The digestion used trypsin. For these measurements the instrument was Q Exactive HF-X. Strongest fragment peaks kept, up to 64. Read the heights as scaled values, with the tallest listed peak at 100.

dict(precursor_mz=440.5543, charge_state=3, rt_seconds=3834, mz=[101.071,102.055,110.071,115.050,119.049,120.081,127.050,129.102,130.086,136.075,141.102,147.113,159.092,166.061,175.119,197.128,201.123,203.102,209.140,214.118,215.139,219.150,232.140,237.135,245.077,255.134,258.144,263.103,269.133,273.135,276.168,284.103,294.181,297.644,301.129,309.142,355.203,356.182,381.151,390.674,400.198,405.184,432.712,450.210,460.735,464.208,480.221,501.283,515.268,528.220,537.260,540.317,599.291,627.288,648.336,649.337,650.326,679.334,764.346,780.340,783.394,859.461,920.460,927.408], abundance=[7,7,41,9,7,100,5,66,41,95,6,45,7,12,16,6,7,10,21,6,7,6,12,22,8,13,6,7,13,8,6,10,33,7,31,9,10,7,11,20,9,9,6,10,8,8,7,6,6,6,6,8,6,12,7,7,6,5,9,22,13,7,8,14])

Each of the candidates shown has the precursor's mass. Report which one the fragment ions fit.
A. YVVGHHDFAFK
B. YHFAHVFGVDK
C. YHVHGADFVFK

Choose C, YHVHGADFVFK. Count the b and y ions that match: 2 for A, 3 for B and 15 for C.

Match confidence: 99%
What each peak is:
147.113 y(1)
294.181 y(2)
197.128 y(3)++
540.317 y(4)
920.460 y(8)
460.735 y(8)++
301.129 b(2)
400.198 b(3)
537.260 b(4)
269.133 b(4)++
297.644 b(5)++
780.340 b(7)
390.674 b(7)++
927.408 b(8)
464.208 b(8)++
129.102 y(1)-H2O
130.086 y(1)-NH3
276.168 y(2)-H2O
273.135 a(2)
209.140 int. HV-CO
237.135 int. HV
263.103 int. DF
381.151 int. HGAD
110.071 imm. H
120.081 imm. F
136.075 imm. Y